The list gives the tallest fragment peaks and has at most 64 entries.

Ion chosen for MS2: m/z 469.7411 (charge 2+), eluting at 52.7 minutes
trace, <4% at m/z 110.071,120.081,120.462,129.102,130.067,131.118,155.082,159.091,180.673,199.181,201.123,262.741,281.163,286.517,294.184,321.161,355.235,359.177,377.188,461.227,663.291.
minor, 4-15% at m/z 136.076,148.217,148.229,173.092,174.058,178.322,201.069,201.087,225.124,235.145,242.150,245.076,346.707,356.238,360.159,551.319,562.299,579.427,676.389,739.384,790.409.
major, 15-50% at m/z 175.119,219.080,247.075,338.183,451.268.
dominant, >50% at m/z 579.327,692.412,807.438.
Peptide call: MDLQLYR (99%)
PTMs: none | Chemical formula: C41H67N11O12S | Error: -1.6 ppm | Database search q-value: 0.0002 | Stretches of unproven order: none
Interpreted peaks: 175.119: y1 +R, 338.183: y2 +Y, 451.268: y3 +L, 579.327: y4 +Q, 692.412: y5 +L, 346.707: y5^2, 807.438: y6 +D, 247.075: b2 +MD, 360.159: b3 +L, 562.299: y4-NH3, 790.409: y6-NH3, 219.080: a2, 461.227: prec-NH3^2, 242.150: int. LQ, 355.235: int. LQL, 136.076: immonium Y

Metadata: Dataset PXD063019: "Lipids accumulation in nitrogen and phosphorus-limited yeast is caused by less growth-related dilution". The study covers Yarrowia lipolytica and Rhodotorula toruloides. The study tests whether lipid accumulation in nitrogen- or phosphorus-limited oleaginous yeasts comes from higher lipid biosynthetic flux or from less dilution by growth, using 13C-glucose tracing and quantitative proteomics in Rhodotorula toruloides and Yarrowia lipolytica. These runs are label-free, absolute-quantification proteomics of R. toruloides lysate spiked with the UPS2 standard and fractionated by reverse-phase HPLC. Sample conditions: strain: IFO0880; material: cells; method: label-free data-dependent acquisition, Orbitrap Fusion Lumos. Enzyme: trypsin. Precursor fragmentation: HCD.